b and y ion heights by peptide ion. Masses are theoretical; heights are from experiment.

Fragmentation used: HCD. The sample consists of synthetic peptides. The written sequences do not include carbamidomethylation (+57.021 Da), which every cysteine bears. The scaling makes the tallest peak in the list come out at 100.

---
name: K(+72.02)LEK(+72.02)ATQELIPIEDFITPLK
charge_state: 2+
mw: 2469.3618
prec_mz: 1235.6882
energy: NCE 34
mass: [147.113, 260.197, 314.207, 357.250, 443.250, 458.297, 643.366, 643.374, 714.403, 718.450, 833.477, 962.519, 1072.552, 1172.656, 1285.740, 1398.824, 1527.867, 1756.973]
h: [18, 9, 37, 35, 57, 31, 16, 16, 14, 14, 10, 9, 8, 100, 17, 8, 8, 14]
assignment: ["y1", "y2", "b2", "y3", "b3", "y4", "b4", "y11^2", "b5", "y6", "y7", "y8", "b8", "y10", "y11", "y12", "y13", "y15"]

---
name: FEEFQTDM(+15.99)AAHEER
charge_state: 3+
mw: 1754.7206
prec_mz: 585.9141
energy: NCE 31
mass: [175.119, 277.118, 285.635, 304.162, 321.154, 356.672, 406.161, 430.190, 433.204, 487.703, 538.227, 553.229, 570.263, 602.257, 641.300, 675.791, 681.288, 712.337, 740.312, 791.312, 804.833, 859.373, 897.362, 974.400, 1044.398, 1075.447, 1203.506, 1350.574]
h: [88, 100, 4, 33, 9, 8, 44, 32, 62, 16, 35, 10, 36, 9, 32, 34, 7, 42, 23, 1, 23, 18, 3, 7, 2, 49, 1, 2]
assignment: ["y1", "b2", "y4^2", "y2", "y5^2", "y6^2", "b3", "y7^2", "y3", "y8^2", "y9^2", "b4", "y4", "y10^2", "y5", "y11^2", "b5", "y6", "y12^2", "b13^2", "y13^2", "y7", "b7", "y8", "b8", "y9", "y10", "y11"]

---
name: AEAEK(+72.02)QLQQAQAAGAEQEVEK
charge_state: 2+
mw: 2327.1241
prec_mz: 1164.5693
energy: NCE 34
mass: [201.087, 272.124, 276.155, 375.224, 401.167, 504.266, 601.283, 632.325, 729.341, 761.368, 832.405, 842.425, 889.426, 960.463, 1031.500, 1159.559, 1230.596, 1358.655, 1486.713, 1599.797]
h: [49, 38, 36, 23, 36, 26, 33, 26, 42, 61, 25, 32, 100, 82, 94, 23, 77, 49, 25, 28]
assignment: ["b2", "b3", "y2", "y3", "b4", "y4", "b5", "y5", "b6", "y6", "y7", "b7", "y8", "y9", "y10", "y11", "y12", "y13", "y14", "y15"]

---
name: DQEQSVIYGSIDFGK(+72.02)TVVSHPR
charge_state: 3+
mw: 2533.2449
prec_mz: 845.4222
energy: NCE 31
mass: [175.119, 244.093, 272.172, 347.703, 373.135, 409.231, 496.263, 498.285, 501.194, 526.796, 588.226, 595.331, 600.330, 657.844, 687.294, 694.399, 714.386, 757.902, 786.412, 795.447, 800.378, 867.944, 924.486, 974.020, 995.563, 1017.536, 1052.585, 1081.566, 1107.495, 1146.087, 1199.653, 1314.680, 1427.764, 1514.796, 1571.818, 1734.881]
h: [20, 100, 62, 1, 54, 21, 44, 8, 10, 8, 11, 30, 17, 7, 7, 13, 7, 4, 30, 32, 5, 55, 26, 10, 8, 19, 41, 6, 1, 9, 23, 37, 11, 4, 15, 10]
assignment: ["y1", "b2", "y2", "y6^2", "b3", "y3", "y4", "y8^2", "b4", "y9^2", "b5", "y5", "y10^2", "y11^2", "b6", "y6", "y12^2", "y13^2", "y14^2", "y7", "b7", "y15^2", "y16^2", "y17^2", "y8", "y18^2", "y9", "y19^2", "b10", "y20^2", "y10", "y11", "y12", "y13", "y14", "y15"]

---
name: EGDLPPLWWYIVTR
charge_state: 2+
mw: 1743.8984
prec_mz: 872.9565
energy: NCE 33
mass: [175.119, 187.071, 276.167, 302.098, 375.235, 415.182, 488.319, 512.235, 512.274, 609.288, 617.343, 651.382, 665.869, 722.372, 837.462, 908.451, 1023.541, 1136.625, 1233.678, 1330.731, 1443.815, 1558.842]
h: [9, 1, 9, 37, 8, 2, 8, 3, 1, 2, 10, 18, 100, 1, 34, 1, 39, 15, 68, 84, 1, 1]
assignment: ["y1", "b2", "y2", "b3", "y3", "b4", "y4", "b5", "y7^2", "b6", "y9^2", "y5", "y10^2", "b7", "y6", "b8", "y7", "y8", "y9", "y10", "y11", "y12"]

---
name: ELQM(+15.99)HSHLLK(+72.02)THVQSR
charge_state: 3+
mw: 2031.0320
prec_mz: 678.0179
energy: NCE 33
mass: [175.119, 313.672, 390.210, 440.193, 464.254, 489.278, 577.338, 626.337, 645.867, 653.335, 727.385, 757.913, 831.431, 927.501, 1040.585]
h: [33, 28, 45, 29, 30, 36, 36, 80, 46, 26, 100, 32, 27, 73, 48]
assignment: ["y1", "y5^2", "y3", "b7^2", "y7^2", "y4", "y9^2", "y5", "y10^2", "b10^2", "y6", "y12^2", "y13^2", "y7", "y8"]

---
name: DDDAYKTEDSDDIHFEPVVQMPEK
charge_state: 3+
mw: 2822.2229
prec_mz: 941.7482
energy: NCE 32
mass: [147.113, 187.108, 231.061, 276.155, 346.088, 373.208, 417.125, 464.252, 504.249, 580.189, 602.308, 632.307, 670.837, 708.284, 727.379, 731.376, 784.893, 810.818, 842.406, 884.353, 927.497, 948.874, 997.400, 1007.957, 1053.401, 1056.539, 1058.481, 1096.469, 1122.528, 1160.498, 1203.608, 1255.460, 1340.667, 1370.487, 1483.571, 1568.778, 1767.698]
h: [94, 4, 16, 9, 52, 100, 56, 22, 27, 3, 1, 5, 30, 78, 13, 21, 10, 14, 43, 6, 51, 6, 8, 4, 1, 21, 22, 5, 12, 14, 31, 3, 5, 21, 1, 3, 1]
assignment: ["y1", "y3^2", "b2", "y2", "b3", "y3", "b4", "y8^2", "y4", "b5", "y10^2", "y5", "y11^2", "b6", "y12^2", "y6", "y13^2", "b14^2", "y14^2", "b15^2", "y8", "b16^2", "b17^2", "y17^2", "b9", "y9", "y18^2", "b19^2", "y19^2", "b20^2", "y10", "b11", "y11", "b12", "b13", "y13", "b15"]

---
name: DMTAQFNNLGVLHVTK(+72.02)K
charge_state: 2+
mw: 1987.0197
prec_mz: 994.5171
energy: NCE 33
mass: [147.113, 247.075, 347.229, 348.122, 419.159, 448.277, 547.345, 684.404, 797.488, 953.578, 1066.662, 1180.705, 1294.748, 1441.816, 1569.875]
h: [38, 81, 49, 61, 30, 78, 44, 100, 60, 91, 29, 33, 69, 67, 23]
assignment: ["y1", "b2", "y2", "b3", "b4", "y3", "y4", "y5", "y6", "y8", "y9", "y10", "y11", "y12", "y13"]